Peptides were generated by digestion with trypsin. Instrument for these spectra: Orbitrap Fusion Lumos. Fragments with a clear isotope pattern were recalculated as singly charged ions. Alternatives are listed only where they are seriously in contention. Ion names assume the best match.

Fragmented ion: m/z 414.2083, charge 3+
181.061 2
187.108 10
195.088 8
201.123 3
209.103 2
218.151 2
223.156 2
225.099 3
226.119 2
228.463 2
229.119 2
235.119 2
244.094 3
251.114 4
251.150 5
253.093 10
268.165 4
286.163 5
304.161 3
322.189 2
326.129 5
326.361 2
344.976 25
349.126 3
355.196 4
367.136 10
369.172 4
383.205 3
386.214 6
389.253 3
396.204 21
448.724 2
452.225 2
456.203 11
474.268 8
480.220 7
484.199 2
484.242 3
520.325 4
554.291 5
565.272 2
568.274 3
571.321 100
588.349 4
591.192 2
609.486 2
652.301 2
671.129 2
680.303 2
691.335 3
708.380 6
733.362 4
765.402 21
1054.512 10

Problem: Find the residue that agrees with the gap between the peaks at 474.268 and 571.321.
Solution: The gap amounts to 97.053; the matching residue is proline (P) at residue mass 97.053.

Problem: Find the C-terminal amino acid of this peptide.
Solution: Arginine, i.e. R.

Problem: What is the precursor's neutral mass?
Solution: That works out to 1239.603 Da: (m/z − 1.00728) × 3.

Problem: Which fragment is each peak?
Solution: 304.161 = y2, 474.268 = y4, 571.321 = y5, 286.163 = y5++, 708.380 = y6, 765.402 = y7, 383.205 = y7++, 448.724 = y8++, 484.242 = y9++, 1054.512 = y10, 187.108 = b2, 554.291 = y5-NH3, 195.088 = internal GH, 201.123 = internal VE-CO, 229.119 = internal VE, 235.119 = internal HP, 268.165 = internal PAV, 326.129 = internal MGH

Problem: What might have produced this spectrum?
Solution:
  SVSAMGHPAVER (99%)

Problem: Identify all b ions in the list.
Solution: b2.

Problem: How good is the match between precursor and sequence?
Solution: With a calculated m/z of 414.2083, the error comes to +0.1 ppm.